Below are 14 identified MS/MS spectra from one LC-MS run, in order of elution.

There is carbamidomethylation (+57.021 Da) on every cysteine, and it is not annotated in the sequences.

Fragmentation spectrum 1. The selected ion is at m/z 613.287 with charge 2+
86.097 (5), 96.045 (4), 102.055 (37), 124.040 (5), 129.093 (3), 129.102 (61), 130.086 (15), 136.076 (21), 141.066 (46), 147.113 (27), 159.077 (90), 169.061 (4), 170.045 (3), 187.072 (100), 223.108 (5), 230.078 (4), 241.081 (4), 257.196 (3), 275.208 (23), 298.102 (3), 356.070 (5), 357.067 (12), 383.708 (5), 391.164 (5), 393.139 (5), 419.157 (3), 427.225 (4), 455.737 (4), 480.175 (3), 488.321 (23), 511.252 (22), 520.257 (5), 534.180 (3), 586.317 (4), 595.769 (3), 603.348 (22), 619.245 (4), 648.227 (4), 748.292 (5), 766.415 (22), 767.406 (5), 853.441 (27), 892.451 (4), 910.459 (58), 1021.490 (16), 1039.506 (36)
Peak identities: 147.113 y1; 275.208 y2; 488.321 y4; 603.348 y5; 766.415 y6; 383.708 y6²⁺; 853.441 y7; 427.225 y7²⁺; 910.459 y8; 455.737 y8²⁺; 1039.506 y9; 520.257 y9²⁺; 187.072 b2; 129.102 y1-H2O; 130.086 y1-NH3; 257.196 y2-H2O; 586.317 y5-NH3; 892.451 y8-H2O; 1021.490 y9-H2O; 511.252 y9-H2O²⁺; 169.061 b2-H2O; 298.102 b3-H2O; 159.077 a2; 230.078 DN internal; 393.139 YDN internal; 480.175 SYDN internal; 102.055 immonium E; 136.076 immonium Y
Ranked matches:
* GEEGSYDNVKK, 0.99
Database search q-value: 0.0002
Protein: SLC13A2_3_5 (MEDL_1255, A0A8S3PP97)
Organism: Mytilus edulis

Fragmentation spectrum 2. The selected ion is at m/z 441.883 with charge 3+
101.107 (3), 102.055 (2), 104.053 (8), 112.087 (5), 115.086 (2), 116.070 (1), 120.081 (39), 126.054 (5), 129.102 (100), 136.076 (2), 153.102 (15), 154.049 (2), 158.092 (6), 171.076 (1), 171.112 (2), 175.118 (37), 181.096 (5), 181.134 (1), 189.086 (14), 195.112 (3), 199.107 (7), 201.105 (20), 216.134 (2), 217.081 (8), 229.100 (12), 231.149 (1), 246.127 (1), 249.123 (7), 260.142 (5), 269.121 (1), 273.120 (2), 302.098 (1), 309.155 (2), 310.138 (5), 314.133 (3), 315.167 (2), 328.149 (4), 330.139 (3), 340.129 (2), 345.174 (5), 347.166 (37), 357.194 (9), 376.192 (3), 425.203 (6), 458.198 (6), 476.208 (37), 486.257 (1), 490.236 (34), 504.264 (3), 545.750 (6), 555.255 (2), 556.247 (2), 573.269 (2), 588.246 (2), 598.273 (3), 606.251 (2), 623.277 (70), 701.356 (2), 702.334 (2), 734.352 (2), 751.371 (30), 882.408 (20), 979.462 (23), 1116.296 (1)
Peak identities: 175.118 y1; 347.166 y3; 476.208 y4; 623.277 y5; 751.371 y6; 376.192 y6²⁺; 882.408 y7; 979.462 y8; 490.236 y8²⁺; 598.273 y10²⁺; 216.134 b2; 345.174 b3; 573.269 b5; 701.356 b6; 158.092 y1-NH3; 273.120 y2-NH3; 330.139 y3-NH3; 458.198 y4-H2O; 606.251 y5-NH3; 545.750 y9-H2O²⁺; 199.107 b2-NH3; 328.149 b3-NH3; 425.203 b4-NH3; 555.255 b5-H2O; 556.247 b5-NH3; 101.107 a1; 189.086 SE-CO internal; 201.105 PM-CO internal; 217.081 SE internal; 229.100 PM internal; 260.142 MK internal; 302.098 EGD internal; 314.133 SEP internal; 357.194 PMK internal; 504.264 PMKF internal; 102.055 immonium E; 104.053 immonium M; 112.087 immonium R-NH3; 120.081 immonium F
Ranked matches:
* KSEPMKFEGDR, 0.99
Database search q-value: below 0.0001
Protein: Protein disulfide-isomerase (MEDL_18638, A0A8S3RB33)
Organism: Mytilus edulis

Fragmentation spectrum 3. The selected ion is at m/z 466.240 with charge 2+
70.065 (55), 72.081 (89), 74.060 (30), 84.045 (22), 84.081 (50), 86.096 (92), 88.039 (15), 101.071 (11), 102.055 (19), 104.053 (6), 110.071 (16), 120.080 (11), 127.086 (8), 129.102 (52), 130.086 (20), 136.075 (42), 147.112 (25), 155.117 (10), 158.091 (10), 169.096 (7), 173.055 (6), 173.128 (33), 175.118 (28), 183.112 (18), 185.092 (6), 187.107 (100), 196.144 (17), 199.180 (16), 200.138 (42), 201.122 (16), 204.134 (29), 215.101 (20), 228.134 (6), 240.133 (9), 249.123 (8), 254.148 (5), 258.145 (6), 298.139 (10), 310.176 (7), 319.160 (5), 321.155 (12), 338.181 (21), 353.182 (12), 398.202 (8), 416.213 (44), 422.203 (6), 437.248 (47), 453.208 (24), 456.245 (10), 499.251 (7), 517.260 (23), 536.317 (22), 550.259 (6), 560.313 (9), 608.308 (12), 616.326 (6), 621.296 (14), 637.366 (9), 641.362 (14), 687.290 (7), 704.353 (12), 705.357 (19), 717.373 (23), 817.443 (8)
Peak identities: 147.112 y1; 204.134 y2; 319.160 y3; 416.213 y4; 517.260 y5; 616.326 y6; 717.373 y7; 215.101 b2; 129.102 y1-H2O; 130.086 y1-NH3; 398.202 y4-H2O; 499.251 y5-H2O; 298.139 b3-H2O; 88.039 a1; 187.107 a2; 70.065 immonium P; 72.081 immonium V; 74.060 immonium T; 84.081 immonium K-NH3
Ranked matches:
* DVTVTPDGK, 0.99
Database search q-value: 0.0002
Protein: B30.2/SPRY domain-containing protein (MEDL_60654, A0A8S3UXC0)
Organism: Mytilus edulis

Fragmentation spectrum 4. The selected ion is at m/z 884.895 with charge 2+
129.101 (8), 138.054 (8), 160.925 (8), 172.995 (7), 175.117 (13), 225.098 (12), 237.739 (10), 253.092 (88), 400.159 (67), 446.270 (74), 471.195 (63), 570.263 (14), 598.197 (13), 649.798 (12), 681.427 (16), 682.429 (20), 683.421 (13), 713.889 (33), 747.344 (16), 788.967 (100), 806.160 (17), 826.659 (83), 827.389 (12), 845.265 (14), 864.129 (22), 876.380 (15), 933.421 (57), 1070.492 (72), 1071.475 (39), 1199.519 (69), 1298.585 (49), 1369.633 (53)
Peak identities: 175.117 y1; 446.270 y4; 933.421 y9; 1199.519 y11; 1298.585 y12; 649.798 y12²⁺; 1369.633 y13; 253.092 b2; 400.159 b3; 471.195 b4; 570.263 b5; 225.098 a2; 876.380 precursor-NH3²⁺
Ranked matches:
* DHFAVEHGEGEDGTIR, 0.99
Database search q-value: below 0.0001
Protein: B box-type domain-containing protein (MEDL_58965, A0A8S3UWK2)
Organism: Mytilus edulis

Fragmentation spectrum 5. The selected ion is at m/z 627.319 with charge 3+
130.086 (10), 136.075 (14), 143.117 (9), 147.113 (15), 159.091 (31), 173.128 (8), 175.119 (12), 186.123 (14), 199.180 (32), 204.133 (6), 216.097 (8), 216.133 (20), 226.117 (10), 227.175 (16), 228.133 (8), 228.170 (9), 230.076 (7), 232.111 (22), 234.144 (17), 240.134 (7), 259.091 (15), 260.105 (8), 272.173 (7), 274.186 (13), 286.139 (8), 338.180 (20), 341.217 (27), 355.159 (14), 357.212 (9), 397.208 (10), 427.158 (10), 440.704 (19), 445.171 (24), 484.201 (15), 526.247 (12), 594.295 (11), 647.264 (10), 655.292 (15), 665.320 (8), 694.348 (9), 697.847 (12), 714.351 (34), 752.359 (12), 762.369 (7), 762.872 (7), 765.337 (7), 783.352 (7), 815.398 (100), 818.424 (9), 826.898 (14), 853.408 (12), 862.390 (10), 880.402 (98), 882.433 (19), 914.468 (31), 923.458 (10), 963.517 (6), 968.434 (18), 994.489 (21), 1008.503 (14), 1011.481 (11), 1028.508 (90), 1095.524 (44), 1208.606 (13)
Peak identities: 147.113 y1; 234.144 y2; 397.208 y3; 526.247 y4; 655.292 y5; 783.352 y6; 880.402 y7; 440.704 y7²⁺; 1008.503 y8; 1095.524 y9; 1208.606 y10; 697.847 y11²⁺; 762.369 y12²⁺; 826.898 y13²⁺; 594.295 y14³⁺; 228.170 b2; 357.212 b3; 130.086 y1-NH3; 216.133 y2-H2O; 765.337 y6-H2O; 862.390 y7-H2O; 882.433 y14-NH3²⁺; 815.398 b13-NH3²⁺; 226.117 PQ internal; 259.091 EE internal; 355.159 PQE internal; 427.158 EEW-H2O internal; 445.171 EEW internal; 484.201 PQEE internal; 647.264 PQEEY internal; 136.075 immonium Y; 159.091 immonium W; 762.872 y12²⁺+i
Ranked matches:
* VKEEWISKPQEEYSK, 0.99
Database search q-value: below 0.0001
Protein: GPAT3_4 (MEDL_2351, A0A8S3PYT2)
Organism: Mytilus edulis
Likely interfering peptide: IINVTSSLHDR [z=2] - 175.119 y1; 227.175 b2; 341.217 b3; 714.351 y6; 914.468 y8; 1028.508 y9

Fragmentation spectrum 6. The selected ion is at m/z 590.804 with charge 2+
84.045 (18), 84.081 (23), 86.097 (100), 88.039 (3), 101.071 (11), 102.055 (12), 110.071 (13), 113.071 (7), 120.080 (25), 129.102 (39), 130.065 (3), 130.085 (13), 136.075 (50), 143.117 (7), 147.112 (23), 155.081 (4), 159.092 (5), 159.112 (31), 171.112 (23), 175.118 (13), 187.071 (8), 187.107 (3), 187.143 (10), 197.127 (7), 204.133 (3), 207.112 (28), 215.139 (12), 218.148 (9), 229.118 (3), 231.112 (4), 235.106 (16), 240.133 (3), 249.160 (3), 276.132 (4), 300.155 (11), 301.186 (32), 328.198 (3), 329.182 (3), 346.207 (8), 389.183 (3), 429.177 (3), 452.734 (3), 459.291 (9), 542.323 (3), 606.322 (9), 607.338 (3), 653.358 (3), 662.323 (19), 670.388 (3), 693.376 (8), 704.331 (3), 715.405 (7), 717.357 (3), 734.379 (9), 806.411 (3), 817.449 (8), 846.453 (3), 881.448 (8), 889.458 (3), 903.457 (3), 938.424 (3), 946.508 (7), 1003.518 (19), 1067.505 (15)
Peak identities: 147.112 y1; 218.148 y2; 346.207 y3; 459.291 y4; 606.322 y5; 734.379 y6; 881.448 y7; 1067.505 y9; 171.112 b2; 300.155 b3; 129.102 y1-H2O; 130.085 y1-NH3; 328.198 y3-H2O; 329.182 y3-NH3; 542.323 y5-CH4SO; 670.388 y6-CH4SO; 717.357 y6-NH3; 817.449 y7-CH4SO; 1003.518 y9-CH4SO; 143.117 a2; 389.183 QM[+15.9949]I internal; 84.045 immonium E-H2O; 84.081 immonium K-NH3; 86.097 immonium L/I; 101.071 immonium Q; 102.055 immonium E; 120.080 immonium F
Ranked matches:
* IGEFQM[+15.9949]IQAK, 0.99
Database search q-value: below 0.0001

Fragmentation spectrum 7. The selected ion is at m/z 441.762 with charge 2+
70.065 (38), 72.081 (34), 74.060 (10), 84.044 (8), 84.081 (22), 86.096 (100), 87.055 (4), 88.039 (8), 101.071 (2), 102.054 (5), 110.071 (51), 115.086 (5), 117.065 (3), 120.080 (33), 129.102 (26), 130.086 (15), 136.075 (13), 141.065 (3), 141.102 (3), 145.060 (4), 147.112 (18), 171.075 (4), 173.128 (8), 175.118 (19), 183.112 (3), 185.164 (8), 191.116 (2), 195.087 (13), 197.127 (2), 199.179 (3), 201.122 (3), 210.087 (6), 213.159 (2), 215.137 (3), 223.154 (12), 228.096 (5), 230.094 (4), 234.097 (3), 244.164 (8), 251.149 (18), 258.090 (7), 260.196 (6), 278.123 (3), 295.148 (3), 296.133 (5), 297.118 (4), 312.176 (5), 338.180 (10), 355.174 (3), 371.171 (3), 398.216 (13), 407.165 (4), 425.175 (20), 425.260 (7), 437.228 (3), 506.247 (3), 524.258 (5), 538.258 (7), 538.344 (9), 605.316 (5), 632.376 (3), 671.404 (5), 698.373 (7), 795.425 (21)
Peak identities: 147.112 y1; 260.196 y2; 632.376 y5; 251.149 b2; 437.228 b3; 524.258 b4; 129.102 y1-H2O; 130.086 y1-NH3; 215.137 y4-NH3²⁺; 506.247 b4-H2O; 605.316 b5-H2O; 223.154 a2; 185.164 VL-CO internal; 213.159 VL internal; 72.081 immonium V; 84.081 immonium K-NH3; 86.096 immonium L/I; 110.071 immonium H
Ranked matches:
* HLWSVLK, 0.95
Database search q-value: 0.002
Protein: ABCA5 (MEDL_57467, A0A8S3UP62)
Organism: Mytilus edulis

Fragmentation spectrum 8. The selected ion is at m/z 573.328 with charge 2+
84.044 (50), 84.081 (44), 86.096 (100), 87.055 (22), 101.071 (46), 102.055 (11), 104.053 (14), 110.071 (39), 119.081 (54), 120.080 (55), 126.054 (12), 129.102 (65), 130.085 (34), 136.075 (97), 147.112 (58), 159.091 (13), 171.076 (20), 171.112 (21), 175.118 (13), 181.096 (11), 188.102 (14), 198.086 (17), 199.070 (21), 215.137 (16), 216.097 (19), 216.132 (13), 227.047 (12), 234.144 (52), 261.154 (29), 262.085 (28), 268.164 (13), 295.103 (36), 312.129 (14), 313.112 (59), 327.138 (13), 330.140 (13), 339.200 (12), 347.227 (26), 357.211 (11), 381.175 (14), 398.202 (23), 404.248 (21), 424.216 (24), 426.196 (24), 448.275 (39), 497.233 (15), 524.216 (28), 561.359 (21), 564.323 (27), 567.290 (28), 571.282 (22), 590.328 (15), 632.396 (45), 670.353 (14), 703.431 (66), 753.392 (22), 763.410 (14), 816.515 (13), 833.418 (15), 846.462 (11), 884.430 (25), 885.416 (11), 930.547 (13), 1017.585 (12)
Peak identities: 147.112 y1; 234.144 y2; 347.227 y3; 448.275 y4; 561.359 y5; 632.396 y6; 703.431 y7; 816.515 y8; 1017.585 y10; 216.097 b2; 330.140 b3; 129.102 y1-H2O; 130.085 y1-NH3; 216.132 y2-H2O; 198.086 b2-H2O; 199.070 b2-NH3; 312.129 b3-H2O; 313.112 b3-NH3; 426.196 b4-NH3; 497.233 b5-NH3; 567.290 b6-H2O; 101.071 a1; 188.102 a2; 564.323 precursor-H2O²⁺; 215.137 LT internal; 357.211 AALT internal; 84.044 immonium Q-NH3; 84.081 immonium K-NH3; 86.096 immonium L/I; 87.055 immonium N
Ranked matches:
* QSNLAALTLSK, 0.99
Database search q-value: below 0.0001

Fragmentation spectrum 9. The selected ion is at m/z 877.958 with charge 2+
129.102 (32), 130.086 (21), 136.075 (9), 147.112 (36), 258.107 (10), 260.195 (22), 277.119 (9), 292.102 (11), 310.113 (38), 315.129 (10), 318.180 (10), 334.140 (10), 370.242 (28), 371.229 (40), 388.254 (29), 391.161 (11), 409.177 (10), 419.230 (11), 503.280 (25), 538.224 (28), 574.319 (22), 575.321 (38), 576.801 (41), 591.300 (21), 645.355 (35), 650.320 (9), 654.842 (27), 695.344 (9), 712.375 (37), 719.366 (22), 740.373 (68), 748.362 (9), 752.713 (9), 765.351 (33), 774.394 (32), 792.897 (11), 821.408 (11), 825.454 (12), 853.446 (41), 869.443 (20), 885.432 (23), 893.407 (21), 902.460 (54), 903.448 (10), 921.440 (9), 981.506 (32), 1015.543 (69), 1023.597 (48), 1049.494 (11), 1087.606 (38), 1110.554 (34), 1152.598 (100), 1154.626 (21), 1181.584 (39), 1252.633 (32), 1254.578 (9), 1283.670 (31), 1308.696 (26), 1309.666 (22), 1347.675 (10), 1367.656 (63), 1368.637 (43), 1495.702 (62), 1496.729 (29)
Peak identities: 147.112 y1; 260.195 y2; 388.254 y3; 503.280 y4; 574.319 y5; 645.355 y6; 774.394 y7; 902.460 y8; 1015.543 y9; 1152.598 y10; 576.801 y10²⁺; 1308.696 y12; 654.842 y12²⁺; 719.366 y13²⁺; 792.897 y14²⁺; 821.408 y15²⁺; 318.180 b3; 740.373 b7; 853.446 b8; 981.506 b9; 1110.554 b10; 1181.584 b11; 591.300 b11²⁺; 1252.633 b12; 1367.656 b13; 1495.702 b14; 748.362 b14²⁺; 129.102 y1-H2O; 130.086 y1-NH3; 370.242 y3-H2O; 371.229 y3-NH3; 885.432 y8-NH3; 712.375 a7; 825.454 a8; 869.443 precursor-NH3²⁺; 258.107 QE internal; 277.119 FE internal; 315.129 ADQ internal; 334.140 GFE internal; 391.161 GFEG internal
Ranked matches:
* LGFEGVHLQEAADQIK, 0.99
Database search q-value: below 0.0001
Protein: Succinate--CoA ligase [GDP-forming] subunit beta, mitochondrial (MEDL_56265, A0A8S3UPA7)
Organism: Mytilus edulis

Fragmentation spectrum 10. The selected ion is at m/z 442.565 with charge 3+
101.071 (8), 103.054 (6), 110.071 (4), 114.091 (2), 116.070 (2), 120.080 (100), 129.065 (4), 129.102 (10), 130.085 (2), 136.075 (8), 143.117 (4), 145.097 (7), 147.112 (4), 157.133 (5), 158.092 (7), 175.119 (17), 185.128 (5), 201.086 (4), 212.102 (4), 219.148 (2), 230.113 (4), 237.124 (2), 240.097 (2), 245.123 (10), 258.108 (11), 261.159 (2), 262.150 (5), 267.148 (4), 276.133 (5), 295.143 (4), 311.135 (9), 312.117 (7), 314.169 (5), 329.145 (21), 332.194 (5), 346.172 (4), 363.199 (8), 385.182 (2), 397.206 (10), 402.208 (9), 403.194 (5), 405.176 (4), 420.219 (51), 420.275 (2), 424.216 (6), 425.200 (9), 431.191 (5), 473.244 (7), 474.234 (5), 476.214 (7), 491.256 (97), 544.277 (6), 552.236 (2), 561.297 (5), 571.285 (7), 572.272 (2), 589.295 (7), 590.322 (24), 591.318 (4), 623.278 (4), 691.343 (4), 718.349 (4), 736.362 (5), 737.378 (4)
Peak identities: 175.119 y1; 262.150 y2; 363.199 y3; 420.219 y4; 491.256 y5; 590.322 y6; 258.108 b2; 329.145 b3; 589.295 b5; 736.362 b6; 158.092 y1-NH3; 245.123 y2-NH3; 346.172 y3-NH3; 402.208 y4-H2O; 403.194 y4-NH3; 473.244 y5-H2O; 474.234 y5-NH3; 237.124 y5-H2O²⁺; 240.097 b2-H2O; 311.135 b3-H2O; 312.117 b3-NH3; 424.216 b4-H2O; 425.200 b4-NH3; 571.285 b5-H2O; 572.272 b5-NH3; 718.349 b6-H2O; 101.071 a1; 230.113 a2; 561.297 a5; 129.065 AG internal; 157.133 AI-CO internal; 185.128 AI internal; 201.086 EA internal; 261.159 IF internal; 267.148 FF-CO internal; 295.143 FF internal; 314.169 EAI internal; 332.194 AIF internal; 120.080 immonium F
Ranked matches:
* QEAIFFVAGTSR, 0.99
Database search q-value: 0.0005
Protein: HSP90B (MEDL_30224, A0A8S3SEB5)
Organism: Mytilus edulis

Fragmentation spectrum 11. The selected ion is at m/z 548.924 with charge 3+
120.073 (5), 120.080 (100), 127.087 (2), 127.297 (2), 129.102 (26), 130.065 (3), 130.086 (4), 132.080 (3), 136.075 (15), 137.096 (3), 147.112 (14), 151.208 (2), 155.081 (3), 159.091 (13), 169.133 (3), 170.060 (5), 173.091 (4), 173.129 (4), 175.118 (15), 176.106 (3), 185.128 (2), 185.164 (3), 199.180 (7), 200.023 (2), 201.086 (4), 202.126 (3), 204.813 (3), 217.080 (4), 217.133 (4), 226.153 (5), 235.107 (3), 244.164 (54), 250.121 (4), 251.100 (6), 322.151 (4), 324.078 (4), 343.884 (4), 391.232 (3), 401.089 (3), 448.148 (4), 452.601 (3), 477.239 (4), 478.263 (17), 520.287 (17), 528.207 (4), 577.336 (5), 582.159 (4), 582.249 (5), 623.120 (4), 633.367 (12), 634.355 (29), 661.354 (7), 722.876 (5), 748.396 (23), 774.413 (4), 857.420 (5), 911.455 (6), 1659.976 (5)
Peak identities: 147.112 y1; 244.164 y2; 391.232 y3; 478.263 y4; 577.336 y5; 634.355 y6; 201.086 b2; 129.102 y1-H2O; 130.086 y1-NH3; 226.153 y2-H2O; 173.091 a2; 217.080 TD internal; 235.107 SF internal; 120.080 immonium F
Ranked matches:
* EAFTDADNFGVSFPK, 0.98
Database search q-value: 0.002
Protein: Phospholipid scramblase (MEDL_26942, A0A8S3S7P0)
Organism: Mytilus edulis

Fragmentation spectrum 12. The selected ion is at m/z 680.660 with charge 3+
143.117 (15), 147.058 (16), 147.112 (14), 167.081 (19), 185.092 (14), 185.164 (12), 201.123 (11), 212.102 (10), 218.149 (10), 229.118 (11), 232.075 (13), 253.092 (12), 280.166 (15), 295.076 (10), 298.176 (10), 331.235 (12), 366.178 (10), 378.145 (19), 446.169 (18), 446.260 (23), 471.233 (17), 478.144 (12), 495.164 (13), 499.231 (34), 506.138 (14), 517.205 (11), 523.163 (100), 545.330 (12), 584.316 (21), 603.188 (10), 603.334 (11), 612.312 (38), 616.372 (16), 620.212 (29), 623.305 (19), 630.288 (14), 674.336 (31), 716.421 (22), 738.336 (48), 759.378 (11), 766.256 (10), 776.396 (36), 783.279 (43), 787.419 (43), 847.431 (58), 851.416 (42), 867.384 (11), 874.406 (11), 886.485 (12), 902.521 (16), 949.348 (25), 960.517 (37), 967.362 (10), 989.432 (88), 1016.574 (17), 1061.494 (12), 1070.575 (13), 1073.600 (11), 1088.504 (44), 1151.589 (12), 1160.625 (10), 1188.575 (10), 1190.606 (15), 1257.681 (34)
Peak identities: 147.112 y1; 218.149 y2; 331.235 y3; 446.260 y4; 545.330 y5; 616.372 y6; 776.396 y7; 847.431 y8; 960.517 y9; 1073.600 y10; 1160.625 y11; 1257.681 y12; 295.076 b2; 523.163 b4; 620.212 b5; 783.279 b6; 967.362 b8; 201.123 y2-NH3; 506.138 b4-NH3; 603.188 b5-NH3; 766.256 b6-NH3; 949.348 b8-H2O; 280.166 PSI-H2O internal; 298.176 PSI internal; 446.169 CAVD internal
Ranked matches:
* M[+15.9949]M[+15.9949]NNPYPSILACAVDIAK, 0.99
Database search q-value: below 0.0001
Protein: Protein HID1,Mitochondrial dicarboxylate carrier,Mitochondrial dicarboxylate transporter (MEDL_43904, A0A8S3TBQ1)
Organism: Mytilus edulis

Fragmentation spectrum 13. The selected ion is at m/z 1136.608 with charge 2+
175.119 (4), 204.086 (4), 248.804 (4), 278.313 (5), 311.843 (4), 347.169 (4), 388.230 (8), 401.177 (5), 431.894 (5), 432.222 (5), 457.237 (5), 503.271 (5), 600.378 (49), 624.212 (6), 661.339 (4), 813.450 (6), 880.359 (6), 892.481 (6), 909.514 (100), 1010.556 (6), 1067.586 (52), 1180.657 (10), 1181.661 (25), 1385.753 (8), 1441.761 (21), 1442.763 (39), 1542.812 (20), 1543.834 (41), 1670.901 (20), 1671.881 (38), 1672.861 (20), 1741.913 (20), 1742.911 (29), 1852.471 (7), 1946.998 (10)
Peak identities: 175.119 y1; 388.230 y3; 600.378 y5; 909.514 y8; 1010.556 y9; 1067.586 y10; 1180.657 y11; 1441.761 y14; 1542.812 y15; 1670.901 y17; 1741.913 y18; 1672.861 b19; 892.481 y8-NH3; 1442.763 b17-H2O; 347.169 AGFA internal; 1742.911 y18+i
Ranked matches:
* VGVAGFAGATGGFIGTPPDLVNVR, 0.90
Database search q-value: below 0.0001
Protein: Protein HID1,Mitochondrial dicarboxylate carrier,Mitochondrial dicarboxylate transporter (MEDL_43904, A0A8S3TBQ1)
Organism: Mytilus edulis

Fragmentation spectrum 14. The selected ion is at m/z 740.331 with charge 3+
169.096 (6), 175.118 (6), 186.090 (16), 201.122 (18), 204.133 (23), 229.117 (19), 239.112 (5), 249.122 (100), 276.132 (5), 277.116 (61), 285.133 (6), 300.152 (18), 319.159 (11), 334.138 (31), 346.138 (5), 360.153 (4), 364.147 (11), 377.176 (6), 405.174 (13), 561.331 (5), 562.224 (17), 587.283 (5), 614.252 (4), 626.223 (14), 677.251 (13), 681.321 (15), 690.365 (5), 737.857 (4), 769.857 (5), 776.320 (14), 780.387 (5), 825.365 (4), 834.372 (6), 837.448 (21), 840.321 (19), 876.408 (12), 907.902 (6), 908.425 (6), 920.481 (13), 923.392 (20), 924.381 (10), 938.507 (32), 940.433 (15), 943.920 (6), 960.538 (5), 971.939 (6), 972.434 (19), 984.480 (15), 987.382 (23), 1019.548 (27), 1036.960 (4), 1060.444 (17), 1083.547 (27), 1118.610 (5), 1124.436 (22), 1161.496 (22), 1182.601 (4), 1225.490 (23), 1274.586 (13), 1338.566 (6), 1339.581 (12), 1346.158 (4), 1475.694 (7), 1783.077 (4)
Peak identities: 204.133 y2; 319.159 y3; 626.223 y5; 840.321 y7; 987.382 y8; 1124.436 y9; 1225.490 y10; 1338.566 y11; 769.857 y13²⁺; 834.372 y14²⁺; 907.902 y15²⁺; 971.939 y17²⁺; 277.116 b2; 334.138 b3; 405.174 b4; 562.224 y5-CH4SO; 677.251 y6-CH4SO; 776.320 y7-CH4SO; 923.392 y8-CH4SO; 1060.444 y9-CH4SO; 1161.496 y10-CH4SO; 825.365 y14-H2O²⁺; 681.321 b12-H2O²⁺; 249.122 a2; 201.122 SL internal; 239.112 TH internal; 276.132 GAF internal; 285.133 HF internal; 346.138 FES-H2O internal; 364.147 FES internal
Ranked matches:
* FEGAFESLLTHFVDCM[+15.9949]DGK, 0.99
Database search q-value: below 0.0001
Protein: IolG (MEDL_37342, A0A8S3SU72)
Organism: Mytilus edulis

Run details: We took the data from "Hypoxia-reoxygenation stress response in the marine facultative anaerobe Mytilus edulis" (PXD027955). Organism of origin: Mytilus edulis. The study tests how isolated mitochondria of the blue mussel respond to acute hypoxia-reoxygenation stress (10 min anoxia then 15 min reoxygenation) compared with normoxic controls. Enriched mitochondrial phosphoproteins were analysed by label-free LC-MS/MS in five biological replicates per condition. Experimental condition: material: digestive gland mitochondria; extract: phosphoprotein enrichment; treatment: normoxic control. Digestion of the proteins employed trypsin. Spectra from Q Exactive.